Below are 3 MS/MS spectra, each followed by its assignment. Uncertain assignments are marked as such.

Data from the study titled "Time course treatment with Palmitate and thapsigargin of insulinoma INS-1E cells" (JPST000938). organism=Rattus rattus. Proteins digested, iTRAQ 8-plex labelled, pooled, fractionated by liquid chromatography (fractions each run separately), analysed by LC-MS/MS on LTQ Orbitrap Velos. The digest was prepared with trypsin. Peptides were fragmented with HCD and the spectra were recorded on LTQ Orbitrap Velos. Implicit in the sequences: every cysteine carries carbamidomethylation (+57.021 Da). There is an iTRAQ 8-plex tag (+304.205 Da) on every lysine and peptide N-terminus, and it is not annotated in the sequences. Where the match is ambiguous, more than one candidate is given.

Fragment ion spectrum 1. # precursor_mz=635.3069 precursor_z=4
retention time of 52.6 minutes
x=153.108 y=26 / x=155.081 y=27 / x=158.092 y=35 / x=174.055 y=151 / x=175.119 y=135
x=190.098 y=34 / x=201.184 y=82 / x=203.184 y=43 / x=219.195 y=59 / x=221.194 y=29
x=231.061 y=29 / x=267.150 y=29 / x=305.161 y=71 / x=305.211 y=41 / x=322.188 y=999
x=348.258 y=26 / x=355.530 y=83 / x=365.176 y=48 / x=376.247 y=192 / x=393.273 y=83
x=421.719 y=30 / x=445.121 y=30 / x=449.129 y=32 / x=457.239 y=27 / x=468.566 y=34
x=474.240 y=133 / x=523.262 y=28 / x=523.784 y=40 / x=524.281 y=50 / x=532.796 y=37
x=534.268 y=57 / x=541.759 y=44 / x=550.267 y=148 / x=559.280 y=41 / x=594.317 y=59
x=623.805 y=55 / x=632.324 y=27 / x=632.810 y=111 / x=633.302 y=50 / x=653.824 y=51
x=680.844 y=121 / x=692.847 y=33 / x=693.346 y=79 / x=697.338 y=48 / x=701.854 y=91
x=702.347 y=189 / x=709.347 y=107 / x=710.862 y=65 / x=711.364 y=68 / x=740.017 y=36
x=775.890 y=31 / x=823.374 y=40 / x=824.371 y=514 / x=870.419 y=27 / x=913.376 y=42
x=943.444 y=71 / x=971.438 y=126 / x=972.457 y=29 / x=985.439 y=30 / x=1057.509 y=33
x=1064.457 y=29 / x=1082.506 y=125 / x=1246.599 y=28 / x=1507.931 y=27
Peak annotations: 175.119 [y1] | 322.188 [y2] | 534.268 [y4] | 532.796 [y8++] | 355.530 [y8+++] | 710.862 [y12++] | 474.240 [y12+++] | 523.262 [y13+++] | 376.247 [b1] | 594.317 [b2] | 709.347 [b3] | 824.371 [b4] | 971.438 [b5] | 158.092 [y1-NH3] | 305.161 [y2-NH3] | 523.784 [y8-H2O++] | 524.281 [y8-NH3++] | 653.824 [y11-NH3++] | 701.854 [y12-H2O++] | 702.347 [y12-NH3++] | 775.890 [y13-NH3++] | 348.258 [a1] | 943.444 [a5] | 155.081 [internal PG] | 231.061 [internal DD] | 449.129 [internal W[Dioxidation]DD] | 305.211 [whole tag] | 711.364 [y12++ isotope] | 972.457 [b5 isotope]
Potential peptides:
1) AW[Dioxidation]DDFFPGSDRFARPDFR (prob. 90%)
Elemental formula: C109[13C]7H160N31[15N]O33
Calculated monoisotopic mass: 2537.2031 Da
Share of listed intensity explained: 64%
Precursor neutral mass: 2537.198 Da

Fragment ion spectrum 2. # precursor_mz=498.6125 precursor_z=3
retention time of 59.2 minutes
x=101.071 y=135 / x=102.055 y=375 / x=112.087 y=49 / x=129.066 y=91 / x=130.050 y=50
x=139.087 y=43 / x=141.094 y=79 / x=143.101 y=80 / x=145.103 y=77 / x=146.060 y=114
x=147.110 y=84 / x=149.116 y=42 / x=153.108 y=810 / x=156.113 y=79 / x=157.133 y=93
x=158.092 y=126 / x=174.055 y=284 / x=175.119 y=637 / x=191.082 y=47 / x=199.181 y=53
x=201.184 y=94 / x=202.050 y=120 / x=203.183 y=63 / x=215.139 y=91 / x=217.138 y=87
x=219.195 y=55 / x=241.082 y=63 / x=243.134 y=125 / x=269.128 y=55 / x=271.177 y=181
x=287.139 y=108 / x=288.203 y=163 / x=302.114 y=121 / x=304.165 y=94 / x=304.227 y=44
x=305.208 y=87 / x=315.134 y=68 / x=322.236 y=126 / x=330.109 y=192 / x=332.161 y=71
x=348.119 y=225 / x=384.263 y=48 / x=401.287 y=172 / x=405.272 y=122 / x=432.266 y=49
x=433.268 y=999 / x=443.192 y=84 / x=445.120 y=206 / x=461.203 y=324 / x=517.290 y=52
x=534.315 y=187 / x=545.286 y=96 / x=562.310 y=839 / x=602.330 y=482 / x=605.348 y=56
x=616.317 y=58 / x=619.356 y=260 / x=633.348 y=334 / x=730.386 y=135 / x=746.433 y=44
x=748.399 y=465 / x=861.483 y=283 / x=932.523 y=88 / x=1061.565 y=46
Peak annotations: 175.119 [y1] | 288.203 [y2] | 401.287 [y3] | 619.356 [y4] | 748.399 [y5] | 861.483 [y6] | 932.523 [y7] | 1061.565 [y8] | 433.268 [b1] | 562.310 [b2] | 633.348 [b3] | 746.433 [b4] | 158.092 [y1-NH3] | 271.177 [y2-NH3] | 384.263 [y3-NH3] | 602.330 [y4-NH3] | 730.386 [y5-H2O] | 545.286 [b2-NH3] | 405.272 [a1] | 534.315 [a2] | 215.139 [internal LE-CO] | 243.134 [internal LE] | 304.165 [internal W[Dioxidation]L-CO] | 330.109 [internal EW[Dioxidation]-H2O] | 332.161 [internal W[Dioxidation]L] | 348.119 [internal EW[Dioxidation]] | 443.192 [internal LEW[Dioxidation]-H2O] | 461.203 [internal LEW[Dioxidation]] | 101.071 [imm. Q] | 102.055 [imm. E] | 112.087 [imm. R-NH3] | 305.208 [whole tag]
Potential peptides:
1) QEALEW[Dioxidation]LLR (prob. 90%)
Elemental formula: C60[13C]7H108N17[15N]O20
Calculated monoisotopic mass: 1492.8192 Da
Share of listed intensity explained: 69%
Precursor neutral mass: 1492.816 Da

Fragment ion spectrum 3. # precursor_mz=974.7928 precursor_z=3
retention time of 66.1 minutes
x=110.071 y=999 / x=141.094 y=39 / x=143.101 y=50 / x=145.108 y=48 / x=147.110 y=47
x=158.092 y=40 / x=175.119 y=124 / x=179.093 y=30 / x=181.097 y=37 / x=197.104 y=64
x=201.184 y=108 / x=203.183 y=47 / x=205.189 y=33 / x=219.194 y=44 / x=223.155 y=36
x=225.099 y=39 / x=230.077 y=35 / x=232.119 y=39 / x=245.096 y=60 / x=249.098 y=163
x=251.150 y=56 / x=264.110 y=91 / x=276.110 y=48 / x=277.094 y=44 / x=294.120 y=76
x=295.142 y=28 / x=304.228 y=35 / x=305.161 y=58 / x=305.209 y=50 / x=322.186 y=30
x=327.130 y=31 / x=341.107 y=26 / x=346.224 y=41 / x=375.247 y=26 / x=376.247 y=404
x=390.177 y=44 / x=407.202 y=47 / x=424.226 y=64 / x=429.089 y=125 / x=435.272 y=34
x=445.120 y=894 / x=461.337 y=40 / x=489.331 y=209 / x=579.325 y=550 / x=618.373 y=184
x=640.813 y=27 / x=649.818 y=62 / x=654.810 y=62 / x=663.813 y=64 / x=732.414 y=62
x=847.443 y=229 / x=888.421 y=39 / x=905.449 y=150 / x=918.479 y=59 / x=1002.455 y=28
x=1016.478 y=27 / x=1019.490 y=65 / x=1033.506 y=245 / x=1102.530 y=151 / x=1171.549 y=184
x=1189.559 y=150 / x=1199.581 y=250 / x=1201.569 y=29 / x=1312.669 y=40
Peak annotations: none
Potential peptides: unassigned
Precursor neutral mass: 2921.357 Da